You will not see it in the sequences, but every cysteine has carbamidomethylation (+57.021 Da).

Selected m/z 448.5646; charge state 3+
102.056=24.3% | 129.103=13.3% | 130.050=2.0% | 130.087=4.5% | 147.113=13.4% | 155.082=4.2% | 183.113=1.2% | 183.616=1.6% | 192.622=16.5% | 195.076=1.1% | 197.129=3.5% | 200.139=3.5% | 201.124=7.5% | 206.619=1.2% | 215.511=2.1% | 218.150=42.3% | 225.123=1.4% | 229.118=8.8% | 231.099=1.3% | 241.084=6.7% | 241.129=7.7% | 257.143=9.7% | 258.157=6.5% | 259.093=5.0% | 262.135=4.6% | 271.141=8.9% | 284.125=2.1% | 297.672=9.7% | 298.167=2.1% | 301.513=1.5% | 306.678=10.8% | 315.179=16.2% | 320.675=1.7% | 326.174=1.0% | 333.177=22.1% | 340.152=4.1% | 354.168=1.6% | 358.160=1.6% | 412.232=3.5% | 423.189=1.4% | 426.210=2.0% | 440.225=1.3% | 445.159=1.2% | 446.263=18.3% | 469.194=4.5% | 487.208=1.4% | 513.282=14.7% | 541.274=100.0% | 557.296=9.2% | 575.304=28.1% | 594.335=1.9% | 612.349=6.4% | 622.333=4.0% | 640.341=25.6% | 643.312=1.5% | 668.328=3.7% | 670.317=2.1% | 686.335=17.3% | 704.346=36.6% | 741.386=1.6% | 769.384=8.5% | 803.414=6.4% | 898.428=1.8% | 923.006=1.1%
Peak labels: 102.06 Imm-E, 129.10 y1-H2O, 130.09 y1-NH3, 147.11 y1, 155.08 int(GP), 200.14 y2-H2O, 201.12 y2-NH3, 206.62 b4++, 218.15 y2, 229.12 int(EV), 231.10 int(EE-CO), 241.08 int(EE-H2O), 241.13 b2-NH3, 258.16 b2, 259.09 int(EE), 262.14 b5-H2O++, 271.14 b5++, 284.13 int(GPE), 315.18 b3, 320.68 b6++, 326.17 int(PEV), 333.18 y3, 340.15 int(EVE-H2O), 358.16 int(EVE), 412.23 b4, 440.23 int(RGPE), 446.26 y4, 487.21 int(EVEE), 513.28 a5, 541.27 b5, 557.30 y5-H2O, 575.30 y5, 612.35 a6, 622.33 b6-H2O, 640.34 b6, 686.34 y6-H2O, 704.35 y6, 741.39 a7, 769.38 b7, 803.41 y7, 898.43 b8
Potential peptides:
* TRGPEVEELDAK | 99%
Precursor error: -0.7 ppm | Bonds covered: 10 of 11 | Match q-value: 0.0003 | Species: Gallus gallus | Precursor neutral mass: 1342.672 Da

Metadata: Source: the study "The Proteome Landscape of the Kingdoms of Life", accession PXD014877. Conditions of this sample: organism: Gallus gallus; fraction: high-pH fraction 7. Proteolysis: trypsin. MS/MS on Q Exactive, fragmentation by HCD.